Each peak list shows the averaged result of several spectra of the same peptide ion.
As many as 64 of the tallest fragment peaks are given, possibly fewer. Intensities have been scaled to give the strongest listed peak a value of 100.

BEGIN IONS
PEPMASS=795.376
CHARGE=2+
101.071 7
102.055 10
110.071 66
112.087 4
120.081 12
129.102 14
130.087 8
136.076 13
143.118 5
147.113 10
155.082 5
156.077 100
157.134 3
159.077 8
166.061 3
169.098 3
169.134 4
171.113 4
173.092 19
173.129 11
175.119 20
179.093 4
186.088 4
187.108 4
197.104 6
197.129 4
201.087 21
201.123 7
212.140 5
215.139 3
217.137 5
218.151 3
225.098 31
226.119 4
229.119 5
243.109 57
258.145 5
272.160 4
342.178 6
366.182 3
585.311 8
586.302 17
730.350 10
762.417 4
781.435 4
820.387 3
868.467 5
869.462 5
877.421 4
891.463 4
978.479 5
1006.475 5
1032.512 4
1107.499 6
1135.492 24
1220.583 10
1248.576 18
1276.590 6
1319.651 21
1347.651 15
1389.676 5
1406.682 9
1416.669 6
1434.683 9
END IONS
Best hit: AELDEYREELVSH
P(correct): 0.99
PTMs: none | Formula: C68H104N18O26 | Calculated mass: 1588.7369 Da | Intensity explained: 68% | Cleavages seen: 9 of 12 | Organism: Escherichia coli | Residues whose order the peaks leave open: A1-E2, D4-E5
Fragment matches: 156.077 is y1, 110.071 is immonium H, 243.109 is y2, 225.098 is y2-H2O, 1135.492 is b9, 201.087 is b2, 1319.651 is a11, 173.092 is a2, 1248.576 is b10, 1347.651 is b11, 136.076 is immonium Y, 102.055 is immonium E, 1220.583 is a10, 1406.682 is a12, 1434.683 is b12, 201.123 is int(LD-CO), 1107.499 is a9, 1416.669 is b12-H2O, 342.178 is y3, 1276.590 is y10, 1389.676 is y11, 229.119 is int(LD), 869.462 is y7, 877.421 is b7, 187.108 is int(VS), 1032.512 is y8, 112.087 is immonium R-NH3, 169.098 is int(VS-H2O)

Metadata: Species sampled: Escherichia coli. Fragmented by HCD.